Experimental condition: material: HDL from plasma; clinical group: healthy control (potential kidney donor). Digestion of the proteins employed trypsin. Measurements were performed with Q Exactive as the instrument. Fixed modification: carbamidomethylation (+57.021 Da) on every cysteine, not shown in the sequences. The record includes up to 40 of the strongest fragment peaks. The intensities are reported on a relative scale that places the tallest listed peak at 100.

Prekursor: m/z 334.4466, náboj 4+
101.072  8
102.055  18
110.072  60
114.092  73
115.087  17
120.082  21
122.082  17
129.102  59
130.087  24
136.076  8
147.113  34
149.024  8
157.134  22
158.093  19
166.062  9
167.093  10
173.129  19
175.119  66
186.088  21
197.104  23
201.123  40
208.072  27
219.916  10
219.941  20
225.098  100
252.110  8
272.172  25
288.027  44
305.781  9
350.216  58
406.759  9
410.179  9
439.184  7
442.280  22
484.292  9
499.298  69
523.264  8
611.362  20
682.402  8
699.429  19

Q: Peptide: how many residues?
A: Its length is 12 residues.

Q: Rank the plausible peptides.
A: LSHNAIASLRPR
Certainty: high, 99%

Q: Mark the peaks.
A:
175.119  y(1)+
272.172  y(2)+
699.429  y(6)+
350.216  y(6)++
406.759  y(7)++
442.280  y(8)++
499.298  y(9)++
201.123  b(2)+
523.264  b(5)+
158.093  y(1)-NH3+
611.362  y(5)-NH3+
682.402  y(6)-NH3+
173.129  a(2)+
186.088  int. NA
197.104  int. SH-CO
225.098  int. SH
252.110  int. HN
410.179  int. SHNA
110.072  imm(H)